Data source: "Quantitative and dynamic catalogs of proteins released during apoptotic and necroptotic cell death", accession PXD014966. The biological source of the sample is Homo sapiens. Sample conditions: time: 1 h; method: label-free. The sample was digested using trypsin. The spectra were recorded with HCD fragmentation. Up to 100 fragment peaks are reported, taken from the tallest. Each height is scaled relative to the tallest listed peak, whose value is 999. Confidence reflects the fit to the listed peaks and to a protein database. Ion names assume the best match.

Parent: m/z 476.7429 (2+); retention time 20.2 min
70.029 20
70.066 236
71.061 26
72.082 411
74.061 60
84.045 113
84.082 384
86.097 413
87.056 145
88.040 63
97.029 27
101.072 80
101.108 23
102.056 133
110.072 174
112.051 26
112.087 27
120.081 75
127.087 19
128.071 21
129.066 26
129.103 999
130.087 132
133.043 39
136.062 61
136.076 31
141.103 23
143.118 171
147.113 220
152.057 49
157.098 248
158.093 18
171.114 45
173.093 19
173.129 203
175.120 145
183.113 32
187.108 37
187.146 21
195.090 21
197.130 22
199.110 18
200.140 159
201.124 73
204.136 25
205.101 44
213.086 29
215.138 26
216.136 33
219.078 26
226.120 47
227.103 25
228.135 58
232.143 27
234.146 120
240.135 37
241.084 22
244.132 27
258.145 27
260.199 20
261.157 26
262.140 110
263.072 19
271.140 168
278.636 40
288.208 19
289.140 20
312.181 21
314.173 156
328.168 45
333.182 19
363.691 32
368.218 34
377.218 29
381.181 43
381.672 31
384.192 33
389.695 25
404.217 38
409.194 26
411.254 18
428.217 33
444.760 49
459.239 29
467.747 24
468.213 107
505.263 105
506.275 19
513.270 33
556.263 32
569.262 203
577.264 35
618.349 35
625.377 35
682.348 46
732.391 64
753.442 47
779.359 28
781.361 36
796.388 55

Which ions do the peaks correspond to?
147.113 (y1), 234.146 (y2), 381.181 (y3), 468.213 (y4), 569.262 (y5), 682.348 (y6), 796.388 (y7), 157.098 (b2), 271.140 (b3), 130.087 (y1-17), 216.136 (y2-18), 404.217 (y4-64), 505.263 (y5-64), 618.349 (y6-64), 732.391 (y7-64), 779.359 (y7-17), 389.695 (y7-18(2+)), 129.103 (a2), 187.146 (internal LT-28), 197.130 (internal LT-18), 200.140 (internal NL-28), 215.138 (internal LT), 228.135 (internal NL), 72.082 (imm(V)), 74.061 (imm(T)), 84.082 (imm(K-17)), 86.097 (imm(L/I)), 87.056 (imm(N)), 101.108 (imm(K))

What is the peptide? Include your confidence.
GVNLTSM[Oxidation]SK (confidence 0.99)

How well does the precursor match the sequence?
m/z calculated: 476.7420. Resulting error: +1.8 ppm.

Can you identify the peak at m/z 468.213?
m/z 468.213, ion y4, the last 4 residues (SMSK), charge 1+.